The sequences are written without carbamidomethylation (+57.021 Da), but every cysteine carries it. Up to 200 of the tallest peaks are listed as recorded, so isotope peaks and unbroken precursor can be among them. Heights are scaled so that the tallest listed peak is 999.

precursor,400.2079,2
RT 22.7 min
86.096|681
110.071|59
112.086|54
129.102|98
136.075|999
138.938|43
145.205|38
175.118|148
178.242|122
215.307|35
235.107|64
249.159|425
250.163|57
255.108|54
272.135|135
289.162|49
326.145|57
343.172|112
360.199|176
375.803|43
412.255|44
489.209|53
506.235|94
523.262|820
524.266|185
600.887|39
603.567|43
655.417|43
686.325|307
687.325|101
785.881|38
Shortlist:
1) LDNPANR	95%
Formula: C32H54N12O12
Precursor mass error: +3.5 ppm
Intensity explained: 34%
Bonds covered: 4 of 6
Residues the ladder does not order: D2-P4
Matched peaks: y1 at 175.118; y2 at 289.162; y3 at 360.199; y6 at 686.325; y2-NH3 at 272.135; y3-NH3 at 343.172; imm(L/I) at 86.096; imm(R-NH3) at 112.086; y6+i at 687.325

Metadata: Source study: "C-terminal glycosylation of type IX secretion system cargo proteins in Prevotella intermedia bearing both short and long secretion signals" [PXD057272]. The biological source of the sample is Prevotella intermedia ATCC 25611 = DSM 20706. Digestion enzyme: trypsin. MS used: Orbitrap Fusion Lumos.